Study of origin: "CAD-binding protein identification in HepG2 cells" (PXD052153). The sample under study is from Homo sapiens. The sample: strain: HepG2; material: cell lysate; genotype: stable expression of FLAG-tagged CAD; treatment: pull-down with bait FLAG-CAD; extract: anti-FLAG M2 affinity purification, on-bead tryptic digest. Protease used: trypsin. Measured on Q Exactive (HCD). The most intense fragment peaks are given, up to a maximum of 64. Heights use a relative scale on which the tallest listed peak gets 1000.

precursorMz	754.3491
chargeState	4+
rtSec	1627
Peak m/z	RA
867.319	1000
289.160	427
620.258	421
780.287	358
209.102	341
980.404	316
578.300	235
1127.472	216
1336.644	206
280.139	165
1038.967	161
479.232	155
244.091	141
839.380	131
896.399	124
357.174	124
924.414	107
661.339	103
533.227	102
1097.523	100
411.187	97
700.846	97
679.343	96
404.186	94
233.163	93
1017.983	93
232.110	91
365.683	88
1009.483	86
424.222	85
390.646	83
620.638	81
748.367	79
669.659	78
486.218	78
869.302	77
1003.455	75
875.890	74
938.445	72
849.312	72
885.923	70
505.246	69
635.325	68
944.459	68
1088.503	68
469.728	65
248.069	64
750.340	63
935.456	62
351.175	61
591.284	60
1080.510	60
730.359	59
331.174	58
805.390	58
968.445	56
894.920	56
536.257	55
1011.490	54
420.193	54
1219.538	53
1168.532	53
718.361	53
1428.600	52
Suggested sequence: AHAAQVTC(cam)VAASPH(cam)KDSVFLSC(cam)SEDNR
Certainty: 55%
Competing matches: AHAAQVTC(cam)VAASPHK(cam)DSVFLSC(cam)SEDNR (confidence 20%)
Observed mass: 3013.367 Da
Labelled peaks, taking the likeliest candidate:
m/z 209.102: b(2)
m/z 248.069: internal SC(cam)
m/z 280.139: b(3)
m/z 289.160: y(2)
m/z 331.174: b(7)-H2O++
m/z 351.175: b(4)
m/z 390.646: y(6)++
m/z 404.186: y(3)
m/z 411.187: b(8)-H2O++
m/z 420.193: b(8)++
m/z 469.728: b(9)++
m/z 479.232: b(5)
m/z 505.246: b(10)++
m/z 533.227: y(4)
m/z 578.300: b(6)
m/z 620.258: y(5)
m/z 661.339: b(7)-H2O
m/z 679.343: b(7)
m/z 780.287: y(6)
m/z 839.380: b(8)
m/z 849.312: y(7)-H2O
m/z 867.319: y(7)
m/z 875.890: y(14)++
m/z 885.923: b(17)-H2O++
m/z 894.920: b(17)++
m/z 924.414: y(15)++
m/z 935.456: b(18)-H2O++
m/z 938.445: b(9)
m/z 944.459: b(18)++
m/z 980.404: y(8)
m/z 1003.455: y(17)++
m/z 1009.483: b(10)
m/z 1017.983: b(19)++
m/z 1038.967: y(18)++
m/z 1080.510: b(11)
m/z 1088.503: y(19)++
m/z 1127.472: y(9)
m/z 1428.600: y(12)